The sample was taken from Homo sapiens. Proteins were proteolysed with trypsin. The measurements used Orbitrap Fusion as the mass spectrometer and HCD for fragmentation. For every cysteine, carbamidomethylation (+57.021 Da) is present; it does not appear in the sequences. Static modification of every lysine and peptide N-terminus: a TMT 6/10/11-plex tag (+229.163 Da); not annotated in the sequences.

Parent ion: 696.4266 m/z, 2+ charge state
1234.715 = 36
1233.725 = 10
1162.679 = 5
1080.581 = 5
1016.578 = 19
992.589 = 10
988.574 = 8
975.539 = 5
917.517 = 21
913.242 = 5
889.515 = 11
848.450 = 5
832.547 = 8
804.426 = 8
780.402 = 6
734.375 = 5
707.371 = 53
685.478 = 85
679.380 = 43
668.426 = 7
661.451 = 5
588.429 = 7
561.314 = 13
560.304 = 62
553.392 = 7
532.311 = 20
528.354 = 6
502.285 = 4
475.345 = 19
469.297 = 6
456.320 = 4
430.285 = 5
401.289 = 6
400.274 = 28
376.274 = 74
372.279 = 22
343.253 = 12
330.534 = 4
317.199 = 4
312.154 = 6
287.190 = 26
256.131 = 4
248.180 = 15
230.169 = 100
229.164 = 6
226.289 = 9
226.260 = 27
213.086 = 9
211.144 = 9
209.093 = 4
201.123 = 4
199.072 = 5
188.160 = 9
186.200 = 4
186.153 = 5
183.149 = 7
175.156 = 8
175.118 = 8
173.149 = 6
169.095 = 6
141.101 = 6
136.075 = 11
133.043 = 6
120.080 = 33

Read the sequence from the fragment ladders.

For the precursor at m/z 696.4266 in charge state 2+, the neutral mass is 1390.839 Da.

We read the y series from the C-terminus, starting from water plus a proton (19.018):
y1 376.274: +357.256 = K(+229.16)
y2 475.345: +99.071 = V
y3 588.429: +113.084 = L/I
y4 685.478: +97.049 = P
y5 832.547: +147.069 = F
Between the last y ion and the whole peptide (MH+): 559.30 = residues left unassigned

The b series is read from the N-terminus and starts from a proton (1.007):
b1 287.190: +286.183 = G with the terminal +229.16
b2 400.274: +113.084 = L/I
b3 560.304: +160.030 = C(+57.02)
b4 707.371: +147.067 = F
b5 804.426: +97.055 = P
b6 917.517: +113.091 = L/I
b7 1016.578: +99.061 = V
Between the last b ion and the whole peptide (MH+ - H2O): 357.26 = K(+229.16)

Spectrum assigned to GLCFPLVK (calc. 1390.841 Da). The mass differences alone cannot distinguish L from I.

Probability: 0.99
Peak labels:
| m/z | ion |
|---|---|
| 376.27 | y1 |
| 475.35 | y2 |
| 588.43 | y3 |
| 685.48 | y4 |
| 832.55 | y5 |
| 287.19 | b1 |
| 400.27 | b2 |
| 560.30 | b3 |
| 707.37 | b4 |
| 804.43 | b5 |
| 917.52 | b6 |
| 1016.58 | b7 |
| 372.28 | a2 |
| 532.31 | a3 |
| 679.38 | a4 |
| 889.52 | a6 |
| 183.15 | internal PL-CO |
| 211.14 | internal PL |
| 120.08 | imm F |
| 133.04 | imm C(cam) |
| 230.17 | intact tag |